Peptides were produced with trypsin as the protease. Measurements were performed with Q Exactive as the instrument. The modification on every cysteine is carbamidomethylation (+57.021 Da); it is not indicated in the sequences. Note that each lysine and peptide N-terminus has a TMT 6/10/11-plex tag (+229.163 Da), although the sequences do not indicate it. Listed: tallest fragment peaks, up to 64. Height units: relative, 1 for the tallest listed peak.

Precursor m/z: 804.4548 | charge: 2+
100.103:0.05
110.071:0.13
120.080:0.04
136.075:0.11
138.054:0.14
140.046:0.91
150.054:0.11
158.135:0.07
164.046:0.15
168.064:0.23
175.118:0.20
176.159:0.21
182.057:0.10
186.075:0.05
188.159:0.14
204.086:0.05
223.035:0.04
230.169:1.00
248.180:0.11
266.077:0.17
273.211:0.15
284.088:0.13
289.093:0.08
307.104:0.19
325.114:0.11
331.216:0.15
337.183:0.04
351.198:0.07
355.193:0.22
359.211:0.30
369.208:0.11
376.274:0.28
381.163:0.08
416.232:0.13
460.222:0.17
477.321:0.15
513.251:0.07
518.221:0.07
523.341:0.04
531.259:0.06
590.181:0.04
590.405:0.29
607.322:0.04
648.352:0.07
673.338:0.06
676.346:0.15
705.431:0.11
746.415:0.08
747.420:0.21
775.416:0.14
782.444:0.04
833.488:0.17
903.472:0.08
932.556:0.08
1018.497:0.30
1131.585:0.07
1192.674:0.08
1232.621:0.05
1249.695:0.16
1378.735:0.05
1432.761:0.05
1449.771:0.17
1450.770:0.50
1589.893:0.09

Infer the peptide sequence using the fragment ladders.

Neutral mass 1606.895 Da (precursor m/z 804.4548, 2+).

Stepping through the y ions from the C-terminus, beginning from water plus a proton (19.018):
y1 376.274: +357.256 = K(+229.16)
y2 477.321: +101.047 = T
y3 590.405: +113.084 = L/I
y4 705.431: +115.026 = D
y5 833.488: +128.057 = Q
y6 932.556: +99.068 = V
y8 1192.674: +260.118 = maybe L/I + M(+15.99), or P + Y; order not shown
y9 1249.695: +57.021 = G
Delta mass, final y ion to intact peptide (MH+): 358.21 = E with the terminal +229.16

For the b series, read from the N-terminus and start from a proton (1.007):
b1 359.211: +358.204 = E with the terminal +229.16
b2 416.232: +57.021 = G
b4 676.346: +260.114 = maybe L/I + M(+15.99), or P + Y; order not shown
b5 775.416: +99.070 = V
b6 903.472: +128.056 = Q
b7 1018.497: +115.025 = D
b8 1131.585: +113.088 = L/I
b9 1232.621: +101.036 = T
Step from the final b ion to the whole peptide (MH+ - H2O): 357.27 = K(+229.16)

What the steps support is EG(260.114 Da)VQDLTK; they leave the rest open. L = Leu or Ile.

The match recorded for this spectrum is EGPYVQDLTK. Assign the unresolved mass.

260.114 = PY (calculated 260.116)
Its calculated mass is 1606.897 Da, and the precursor gives 1606.895.

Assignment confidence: near certain, 99%
Interpreted peaks:
  376.274 y1
  477.321 y2
  590.405 y3
  705.431 y4
  833.488 y5
  932.556 y6
  1192.674 y8
  1249.695 y9
  359.211 b1
  416.232 b2
  676.346 b4
  775.416 b5
  903.472 b6
  1018.497 b7
  1131.585 b8
  1232.621 b9
  331.216 a1
  648.352 a4
  747.420 a5
  136.075 imm(Y)
  230.169 intact tag